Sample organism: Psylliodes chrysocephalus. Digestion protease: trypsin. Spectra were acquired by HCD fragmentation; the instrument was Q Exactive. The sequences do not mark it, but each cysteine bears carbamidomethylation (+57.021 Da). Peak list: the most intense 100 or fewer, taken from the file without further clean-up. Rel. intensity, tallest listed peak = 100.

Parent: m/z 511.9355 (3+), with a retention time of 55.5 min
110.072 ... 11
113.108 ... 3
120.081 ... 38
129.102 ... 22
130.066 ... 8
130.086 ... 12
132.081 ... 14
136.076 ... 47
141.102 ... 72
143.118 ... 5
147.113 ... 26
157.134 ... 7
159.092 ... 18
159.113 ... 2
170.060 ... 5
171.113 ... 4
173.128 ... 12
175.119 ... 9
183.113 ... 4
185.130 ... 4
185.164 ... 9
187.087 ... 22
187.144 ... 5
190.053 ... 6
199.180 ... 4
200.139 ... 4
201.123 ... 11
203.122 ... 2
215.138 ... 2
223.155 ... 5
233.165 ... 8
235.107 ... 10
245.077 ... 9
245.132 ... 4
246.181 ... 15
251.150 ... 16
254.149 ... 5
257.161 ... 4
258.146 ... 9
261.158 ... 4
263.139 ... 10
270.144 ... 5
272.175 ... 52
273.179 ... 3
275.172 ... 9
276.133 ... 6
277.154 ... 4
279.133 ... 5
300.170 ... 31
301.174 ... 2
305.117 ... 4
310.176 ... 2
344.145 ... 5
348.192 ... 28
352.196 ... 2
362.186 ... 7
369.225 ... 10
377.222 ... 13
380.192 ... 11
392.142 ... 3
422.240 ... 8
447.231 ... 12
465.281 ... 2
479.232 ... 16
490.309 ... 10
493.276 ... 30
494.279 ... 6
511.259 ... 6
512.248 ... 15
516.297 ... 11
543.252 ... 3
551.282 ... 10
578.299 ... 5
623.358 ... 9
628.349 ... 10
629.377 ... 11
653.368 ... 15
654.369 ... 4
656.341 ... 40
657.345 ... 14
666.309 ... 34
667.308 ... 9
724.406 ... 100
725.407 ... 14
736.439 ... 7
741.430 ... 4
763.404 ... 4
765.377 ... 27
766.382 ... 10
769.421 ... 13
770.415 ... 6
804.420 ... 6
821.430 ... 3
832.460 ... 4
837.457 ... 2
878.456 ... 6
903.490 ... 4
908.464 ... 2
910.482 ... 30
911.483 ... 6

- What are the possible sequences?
  HLELYLVDEFQK
How sure: 99%

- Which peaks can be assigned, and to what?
  147.113,y1 +K
275.172,y2 +Q
422.240,y3 +F
551.282,y4 +E
666.309,y5 +D
765.377,y6 +V
878.456,y7 +L
251.150,b2 +HL
380.192,b3 +E
493.276,b4 +L
656.341,b5 +Y
769.421,b6 +L
129.102,y1-18
130.086,y1-17
257.161,y2-18
258.146,y2-17
362.186,b3-18
223.155,a2
352.196,a3
465.281,a4
628.349,a5
741.430,a6
344.145,internal VDE
392.142,internal DEF
110.072,Imm-H
120.081,Imm-F
136.076,Imm-Y
494.279,b4+i
657.345,b5+i
667.308,y5+i
766.382,y6+i